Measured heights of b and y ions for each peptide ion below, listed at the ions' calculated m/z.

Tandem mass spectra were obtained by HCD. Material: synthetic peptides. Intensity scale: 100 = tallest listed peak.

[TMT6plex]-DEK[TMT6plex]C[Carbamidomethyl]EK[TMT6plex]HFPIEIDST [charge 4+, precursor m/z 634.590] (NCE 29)
120.066	18	y1
207.098	16	y2
322.124	1	y3
345.197	3	b1
474.240	1	b2
493.281	8	b6³⁺
538.967	51	b7³⁺
560.789	4	b5²⁺
587.990	100	b8³⁺
620.341	11	b9³⁺
658.036	24	b10³⁺
701.050	72	b11³⁺
738.745	14	b12³⁺
739.418	11	b6²⁺
774.388	2	y7
777.087	55	b13³⁺
806.098	7	b14³⁺
807.948	5	b7²⁺
881.482	6	b8²⁺
1051.071	2	b11²⁺

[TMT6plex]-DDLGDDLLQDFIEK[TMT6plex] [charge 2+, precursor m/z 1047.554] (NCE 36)
345.197	29	b1
376.276	90	y1
460.224	88	b2
505.318	51	y2
573.308	22	b3
618.402	29	y3
630.330	11	b4
745.357	55	b5
765.471	74	y4
860.383	100	b6
880.498	28	y5
973.468	47	b7
1008.556	25	y6
1086.552	37	b8
1121.640	11	y7
1214.610	13	b9
1234.724	32	y8
1329.637	56	b10
1349.751	31	y9
1476.706	12	b11
1589.790	9	b12
1634.884	11	y12
1718.832	22	b13

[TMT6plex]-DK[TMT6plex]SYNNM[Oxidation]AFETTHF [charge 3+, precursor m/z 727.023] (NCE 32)
303.145	100	y2
345.197	12	b1
395.247	4	b3²⁺
404.193	15	y3
476.779	8	b4²⁺
505.241	12	y4
533.800	12	b5²⁺
590.822	23	b6²⁺
634.283	4	y5
664.339	27	b7²⁺
699.858	58	b8²⁺
773.392	31	b9²⁺
781.352	4	y6
837.914	38	b10²⁺
852.389	4	y7
888.437	23	b11²⁺
938.961	23	b12²⁺

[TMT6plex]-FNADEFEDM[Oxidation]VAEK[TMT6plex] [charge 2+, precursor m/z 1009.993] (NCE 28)
376.276	67	y1
377.239	33	b1
491.282	33	b2
505.318	33	y2
562.319	17	b3
576.355	33	y3
677.346	100	b4
806.388	33	b5
822.459	50	y5
1082.499	17	b7
1197.526	50	b8
1342.640	33	y9

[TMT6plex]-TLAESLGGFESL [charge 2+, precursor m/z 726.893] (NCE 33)
132.102	21	y1
219.134	43	y2
331.218	5	b1
348.177	5	y3
444.302	10	b2
495.245	2	y4
515.339	15	b3
609.288	2	y6
644.382	35	b4
731.414	50	b5
844.498	40	b6
901.519	35	b7
958.541	100	b8
1105.609	26	b9
1234.652	21	b10

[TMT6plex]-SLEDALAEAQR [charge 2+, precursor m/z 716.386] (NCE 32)
175.119	44	y1
303.178	5	y2
317.202	29	b1
374.215	52	y3
430.286	14	b2
503.257	5	y4
559.329	22	b3
574.294	11	y5
674.356	91	b4
687.378	9	y6
745.393	50	b5
758.416	100	y7
858.477	47	b6
873.442	23	y8
929.514	37	b7
1002.485	21	y9
1058.557	51	b8
1115.569	23	y10
1129.594	19	b9
1257.652	17	b10

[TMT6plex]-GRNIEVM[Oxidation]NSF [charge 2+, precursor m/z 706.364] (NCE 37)
166.086	24	y1
253.118	28	y2
287.192	2	b1
367.161	4	y3
400.235	100	b5²⁺
443.293	7	b2
449.769	47	b6²⁺
514.197	2	y4
523.287	31	b7²⁺
557.336	12	b3
580.308	22	b8²⁺
623.824	9	b9²⁺
670.420	6	b4
799.462	57	b5
898.531	25	b6
1045.566	5	b7
1159.609	1	b8

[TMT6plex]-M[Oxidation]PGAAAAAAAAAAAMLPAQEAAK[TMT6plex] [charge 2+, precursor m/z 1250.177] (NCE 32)
376.276	27	y1
377.206	37	b1
447.313	12	y2
518.350	19	y3
602.317	8	b4
647.393	11	y4
673.354	11	b5
744.391	12	b6
775.451	9	y5
815.428	11	b7
886.465	11	b8
943.541	100	y7
957.503	10	b9
1028.540	14	b10
1056.625	20	y8
1062.078	8	y22²⁺
1099.577	9	b11
1170.614	11	b12
1187.666	18	y9
1241.651	27	b13
1258.703	17	y10
1312.688	5	b14
1329.740	16	y11
1400.777	17	y12
1443.729	6	b15
1471.814	11	y13
1542.851	7	y14
1556.813	7	b16
1613.888	6	y15
1684.925	5	y16

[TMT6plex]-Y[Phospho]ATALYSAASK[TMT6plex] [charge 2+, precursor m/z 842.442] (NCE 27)
376.276	64	y1
463.308	74	y2
473.200	52	b1
534.345	54	y3
544.237	40	b2
605.382	36	y4
645.285	28	b3
692.414	89	y5
716.322	51	b4
829.406	100	b5
855.477	92	y6
968.561	39	y7
992.469	46	b6
1039.599	27	y8
1140.646	23	y9
1150.538	16	b8
1211.683	21	y10
1221.575	23	b9

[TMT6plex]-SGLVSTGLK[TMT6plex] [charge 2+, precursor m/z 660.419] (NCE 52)
317.202	46	b1
374.224	100	b2
376.276	31	y1
487.308	78	b3
489.360	7	y2
546.381	11	y3
586.376	19	b4
647.429	6	y4
673.408	12	b5
734.461	4	y5
774.456	4	b6